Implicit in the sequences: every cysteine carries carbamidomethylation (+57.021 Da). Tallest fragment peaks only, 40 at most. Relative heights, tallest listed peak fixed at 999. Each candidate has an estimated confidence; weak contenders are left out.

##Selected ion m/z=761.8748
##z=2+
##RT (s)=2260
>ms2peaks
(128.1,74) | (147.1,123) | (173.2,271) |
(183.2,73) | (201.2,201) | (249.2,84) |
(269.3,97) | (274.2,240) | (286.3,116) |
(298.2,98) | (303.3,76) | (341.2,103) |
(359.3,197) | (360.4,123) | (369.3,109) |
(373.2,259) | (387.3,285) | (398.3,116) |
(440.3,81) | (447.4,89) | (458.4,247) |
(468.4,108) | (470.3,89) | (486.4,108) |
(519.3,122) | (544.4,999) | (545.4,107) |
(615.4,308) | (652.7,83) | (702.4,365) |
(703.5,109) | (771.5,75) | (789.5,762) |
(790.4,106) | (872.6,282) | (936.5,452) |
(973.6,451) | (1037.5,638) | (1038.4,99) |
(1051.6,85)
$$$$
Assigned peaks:
ion	m/z
y(1)	147.1
y(3)	303.3
y(5)	447.4
y(6)	544.4
y(7)	615.4
y(8)	702.4
y(9)	789.5
y(10)	936.5
y(11)	1037.5
y(11)++	519.3
b(2)	201.2
b(4)	373.2
b(5)	486.4
y(3)-NH3	286.3
y(9)-H2O	771.5
b(2)-H2O	183.2
b(3)-H2O	298.2
a(2)	173.2
a(5)	458.4
y(6) isotope	545.4
y(8) isotope	703.5
y(9) isotope	790.4
y(11) isotope	1038.4
Matches: {"VTDGLTM(ox)SSAPSGGVK": 0.99}
Chemical formula: C62H107N17O25S
Calculated mass: 1521.7345 Da
Precursor error: +0.4 ppm
Share of listed intensity explained: 69%
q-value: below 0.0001
From protein: Uncharacterized protein (SPN3US_0078, G5DEH1)
Protein positions: 139-154
Organism: Salmonella phage
Observed mass: 1521.735 Da
Order not shown by the fragments: V1-T2, D3-G4, S12-G13, G14-V15

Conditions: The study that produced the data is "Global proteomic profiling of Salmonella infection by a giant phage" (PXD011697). The origin of the sample is Salmonella phage SPN3US. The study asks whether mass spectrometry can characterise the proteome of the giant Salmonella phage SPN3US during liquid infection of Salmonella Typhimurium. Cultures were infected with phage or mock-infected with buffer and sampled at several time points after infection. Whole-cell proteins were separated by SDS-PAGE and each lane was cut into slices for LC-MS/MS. The sample: material: cells; medium: M9CA medium with glucose. Protein digestion was performed with trypsin. Measurements were performed with Orbitrap Fusion Lumos as the instrument. Fragment tolerance: 0.5 m/z.